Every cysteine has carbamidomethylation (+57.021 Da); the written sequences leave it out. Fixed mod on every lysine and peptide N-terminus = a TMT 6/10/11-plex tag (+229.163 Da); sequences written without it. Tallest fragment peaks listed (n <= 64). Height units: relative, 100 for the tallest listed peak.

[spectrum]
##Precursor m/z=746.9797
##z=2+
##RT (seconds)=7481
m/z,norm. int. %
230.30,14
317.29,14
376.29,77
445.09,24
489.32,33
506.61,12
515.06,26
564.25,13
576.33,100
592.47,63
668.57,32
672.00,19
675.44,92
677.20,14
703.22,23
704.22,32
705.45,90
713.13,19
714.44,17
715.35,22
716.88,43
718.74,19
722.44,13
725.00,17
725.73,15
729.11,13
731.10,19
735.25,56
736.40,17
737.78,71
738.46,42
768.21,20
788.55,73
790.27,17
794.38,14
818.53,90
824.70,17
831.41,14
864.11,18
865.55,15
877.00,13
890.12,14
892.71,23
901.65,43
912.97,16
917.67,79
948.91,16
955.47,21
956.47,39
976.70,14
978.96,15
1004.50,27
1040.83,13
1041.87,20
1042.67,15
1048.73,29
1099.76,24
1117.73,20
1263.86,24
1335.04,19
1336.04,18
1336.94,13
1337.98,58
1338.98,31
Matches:
- SQFLIVSLK (99%)
Modifications: only the fixed ones
Monoisotopic mass: 1491.9430 Da
Error: +1.2 ppm
Share of listed intensity explained: 48%
Source protein: Structural maintenance of chromosomes protein (PAPYR_5151, A0ABQ8UIM5)
Protein's organism: Paratrimastix pyriformis
Observed mass: 1491.945 Da
Peaks accounted for: 376.29 (y1), 489.32 (y2), 576.33 (y3), 675.44 (y4), 788.55 (y5), 901.65 (y6), 1048.73 (y7), 317.29 (b1), 592.47 (b3), 705.45 (b4), 818.53 (b5), 917.67 (b6), 1004.50 (b7), 1117.73 (b8), 1099.76 (b8-H2O), 564.25 (a3), 737.78 (precursor-H2O++)

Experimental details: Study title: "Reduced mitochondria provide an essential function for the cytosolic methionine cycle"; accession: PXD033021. Taxon: Paratrimastix pyriformis. Sample conditions: material: cells; tmt channels: differential centrifugation subcellular fractions (LOPIT). The protease used was trypsin. Instrument used: Orbitrap Fusion. Fragmentation used: CID. MS2 resolution: low (0.5 m/z tolerance).